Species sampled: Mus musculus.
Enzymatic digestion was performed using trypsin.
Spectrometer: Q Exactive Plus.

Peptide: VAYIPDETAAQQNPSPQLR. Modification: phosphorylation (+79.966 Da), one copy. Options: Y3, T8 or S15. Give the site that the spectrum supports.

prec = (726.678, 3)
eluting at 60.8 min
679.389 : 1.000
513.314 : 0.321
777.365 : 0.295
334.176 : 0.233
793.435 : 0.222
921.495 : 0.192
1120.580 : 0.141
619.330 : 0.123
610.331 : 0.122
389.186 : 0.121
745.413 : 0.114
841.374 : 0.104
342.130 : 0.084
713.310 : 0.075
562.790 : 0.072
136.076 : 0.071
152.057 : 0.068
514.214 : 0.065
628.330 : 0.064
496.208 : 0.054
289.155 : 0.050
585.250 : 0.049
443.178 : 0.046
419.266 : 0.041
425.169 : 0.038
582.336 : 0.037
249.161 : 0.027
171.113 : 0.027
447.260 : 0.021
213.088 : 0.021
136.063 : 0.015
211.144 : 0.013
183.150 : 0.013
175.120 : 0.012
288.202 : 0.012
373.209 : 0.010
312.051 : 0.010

When tested against y6++ at 389.186 and y6+ at 777.365, the placement at S15 holds and the placement at T8 does not. The modification must be on S15, not on Y3, to fit b3+ at 334.176, y6++ at 389.186 and y6+ at 777.365. The site is S15, that is, VAYIPDETAAQQNPS[+79.9663]PQLR.

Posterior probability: 0.99
Identified fragments: 679.39 (y6-H3PO4+), 513.31 (y4+), 777.37 (y6+), 334.18 (b3+), 793.44 (y7-H3PO4+), 921.50 (y8-H3PO4+), 1120.58 (y10-H3PO4+), 389.19 (y6++), 342.13 (int PDE), 136.08 (imm. Y), 514.21 (int PDETA), 585.25 (int PDETAA), 443.18 (int PDET), 419.27 (a4+), 582.34 (y5-H3PO4+), 171.11 (b2+), 447.26 (b4+), 213.09 (int PD), 211.14 (int IP), 183.15 (int IP-CO), 175.12 (y1+), 288.20 (y2+)